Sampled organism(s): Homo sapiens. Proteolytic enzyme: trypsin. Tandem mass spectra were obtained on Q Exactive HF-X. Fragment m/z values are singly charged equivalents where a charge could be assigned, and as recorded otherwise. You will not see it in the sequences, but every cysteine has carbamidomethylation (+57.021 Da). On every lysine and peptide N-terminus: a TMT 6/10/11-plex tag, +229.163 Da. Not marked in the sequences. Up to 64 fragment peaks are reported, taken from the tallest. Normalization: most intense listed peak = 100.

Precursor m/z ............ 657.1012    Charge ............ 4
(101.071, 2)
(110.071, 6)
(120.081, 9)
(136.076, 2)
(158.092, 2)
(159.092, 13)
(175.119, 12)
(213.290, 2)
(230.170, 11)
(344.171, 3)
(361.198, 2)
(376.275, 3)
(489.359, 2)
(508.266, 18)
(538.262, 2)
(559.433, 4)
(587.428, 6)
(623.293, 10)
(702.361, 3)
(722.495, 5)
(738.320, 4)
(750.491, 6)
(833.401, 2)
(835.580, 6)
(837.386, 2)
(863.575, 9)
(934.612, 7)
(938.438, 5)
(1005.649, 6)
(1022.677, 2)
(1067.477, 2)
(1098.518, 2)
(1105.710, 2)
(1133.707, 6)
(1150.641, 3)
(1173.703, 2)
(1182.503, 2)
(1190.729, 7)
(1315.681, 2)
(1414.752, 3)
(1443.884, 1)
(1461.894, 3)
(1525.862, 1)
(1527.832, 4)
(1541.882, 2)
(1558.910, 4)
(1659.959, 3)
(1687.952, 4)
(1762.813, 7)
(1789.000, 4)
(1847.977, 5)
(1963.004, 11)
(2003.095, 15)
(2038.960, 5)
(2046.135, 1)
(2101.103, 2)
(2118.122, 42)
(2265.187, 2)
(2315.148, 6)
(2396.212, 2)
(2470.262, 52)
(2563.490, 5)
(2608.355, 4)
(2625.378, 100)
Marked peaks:
101.071 → Imm-Q
120.081 → Imm-F
136.076 → Imm-Y
158.092 → y1-NH3
159.092 → Imm-W
175.119 → y1
230.170 → cleaved tag
344.171 → y2-NH3
361.198 → y2
508.266 → y3
559.433 → a1
587.428 → b1
623.293 → y4
722.495 → a2
738.320 → y5
750.491 → b2
835.580 → a3
837.386 → y6
863.575 → b3
934.612 → b4
938.438 → y7
1005.649 → b5
1067.477 → y8
1105.710 → a6
1133.707 → b6
1173.703 → b7-NH3
1182.503 → y9
1190.729 → b7
1443.884 → b9
1541.882 → b10-NH3
1558.910 → b10
1659.959 → a11
1687.952 → b11
1762.813 → y15
1789.000 → b12
2003.095 → b14
2038.960 → y17
2101.103 → b15-NH3
2118.122 → b15
2265.187 → b16
2625.378 → prec
Peptide call: KYIAAQGPRDETVDDFWR
Assignment confidence: 0.99
Chemical formula: C113[13C]8H183N29[15N]2O34
Monoisotopic mass: 2624.3753 Da
Precursor mass error: +0.2 ppm
Share of listed intensity explained: 74%
Bonds covered: 16 of 17
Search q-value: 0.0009
Source protein: Receptor-type tyrosine-protein phosphatase C (PTPRC, P08575)
Protein positions: 721-738
Observed mass: 2624.376 Da
Order taken from the database: P8-R9